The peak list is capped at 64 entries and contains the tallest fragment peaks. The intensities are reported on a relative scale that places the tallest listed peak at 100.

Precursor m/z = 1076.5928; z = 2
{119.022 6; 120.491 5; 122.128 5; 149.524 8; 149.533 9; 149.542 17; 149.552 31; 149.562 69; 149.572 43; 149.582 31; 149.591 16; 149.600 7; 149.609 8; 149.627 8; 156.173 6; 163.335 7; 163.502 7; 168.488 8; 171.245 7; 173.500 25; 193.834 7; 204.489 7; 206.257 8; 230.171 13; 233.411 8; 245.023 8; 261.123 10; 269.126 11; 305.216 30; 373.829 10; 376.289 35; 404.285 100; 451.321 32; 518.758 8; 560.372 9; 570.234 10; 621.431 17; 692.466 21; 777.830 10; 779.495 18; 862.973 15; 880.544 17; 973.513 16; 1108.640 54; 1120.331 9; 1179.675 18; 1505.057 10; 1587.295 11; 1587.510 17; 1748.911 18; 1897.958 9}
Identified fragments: 269.126 is internal PGN | 305.216 is tag ion | 376.289 is a1+ | 404.285 is b1+ | 451.321 is y1+ | 570.234 is internal PGNWD | 621.431 is y3+ | 692.466 is y4+ | 779.495 is y5+ | 880.544 is y6+ | 973.513 is b6+ | 1108.640 is y8+ | 1179.675 is y9+ | 1748.911 is y14+
Best hit: [TMTpro]-VPGNWDAPMTSAGLK[TMTpro]
How sure: very high, 99%
PTMs: a TMTpro tag on the N-terminus and a TMTpro tag on K15 | Calculated mass: 2151.1644 Da | Share of listed intensity explained: 45% | Bonds covered: 8 of 14 | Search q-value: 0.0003

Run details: The material is from Mus musculus. The digesting enzyme was trypsin. Data were collected with HCD fragmentation on Orbitrap Fusion.